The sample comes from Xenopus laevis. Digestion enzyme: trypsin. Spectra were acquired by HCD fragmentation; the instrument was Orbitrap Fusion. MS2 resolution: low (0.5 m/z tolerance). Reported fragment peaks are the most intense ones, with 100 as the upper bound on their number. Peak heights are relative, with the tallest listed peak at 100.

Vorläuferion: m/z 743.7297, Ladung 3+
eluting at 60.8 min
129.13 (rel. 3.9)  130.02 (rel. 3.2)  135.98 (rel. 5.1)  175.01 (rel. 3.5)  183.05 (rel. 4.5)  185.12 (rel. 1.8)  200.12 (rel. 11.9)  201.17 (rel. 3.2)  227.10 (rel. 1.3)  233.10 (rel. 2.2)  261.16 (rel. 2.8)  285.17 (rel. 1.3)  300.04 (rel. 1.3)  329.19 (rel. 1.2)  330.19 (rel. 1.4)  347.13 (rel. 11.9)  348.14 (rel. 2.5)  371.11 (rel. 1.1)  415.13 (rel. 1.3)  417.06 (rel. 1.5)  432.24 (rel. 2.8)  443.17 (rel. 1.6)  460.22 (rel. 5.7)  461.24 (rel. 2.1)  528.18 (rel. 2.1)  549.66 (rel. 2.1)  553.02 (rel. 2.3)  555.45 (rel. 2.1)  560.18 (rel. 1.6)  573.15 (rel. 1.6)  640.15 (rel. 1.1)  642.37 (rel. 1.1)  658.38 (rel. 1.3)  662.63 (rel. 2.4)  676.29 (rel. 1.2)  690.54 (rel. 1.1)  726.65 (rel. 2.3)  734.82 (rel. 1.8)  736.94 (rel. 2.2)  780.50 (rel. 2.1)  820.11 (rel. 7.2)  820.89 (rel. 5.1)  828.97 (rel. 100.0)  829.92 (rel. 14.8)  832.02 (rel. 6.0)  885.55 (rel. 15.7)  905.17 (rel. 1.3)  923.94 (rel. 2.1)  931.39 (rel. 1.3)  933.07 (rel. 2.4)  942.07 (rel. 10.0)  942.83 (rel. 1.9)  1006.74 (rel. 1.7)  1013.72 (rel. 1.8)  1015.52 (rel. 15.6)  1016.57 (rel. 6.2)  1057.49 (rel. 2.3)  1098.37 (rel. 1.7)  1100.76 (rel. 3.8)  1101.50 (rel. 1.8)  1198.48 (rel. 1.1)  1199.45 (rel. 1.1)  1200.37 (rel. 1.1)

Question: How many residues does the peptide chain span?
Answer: Residues: 21.

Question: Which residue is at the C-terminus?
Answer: R, arginine.

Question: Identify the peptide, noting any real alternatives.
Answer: AQFLIPSGSLGQNRAEASLNR [very strong, 99%]

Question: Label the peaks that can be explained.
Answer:
175.01 y(1)
183.05 b(2)-NH3
200.12 b(2)
347.13 b(3)
432.24 a(4)
460.22 b(4)
461.24 b(4) 13C
553.02 y(16)^3+
555.45 b(5)-H2O
736.94 y(14)^2+
780.50 y(15)^2+
828.97 y(16)^2+
885.55 y(17)^2+
933.07 y(18)-H2O^2+
942.07 y(18)^2+
1015.52 y(19)^2+

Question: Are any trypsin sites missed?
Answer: Uncut after R14; total 1.

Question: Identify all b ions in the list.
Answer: b2, b3 and b4.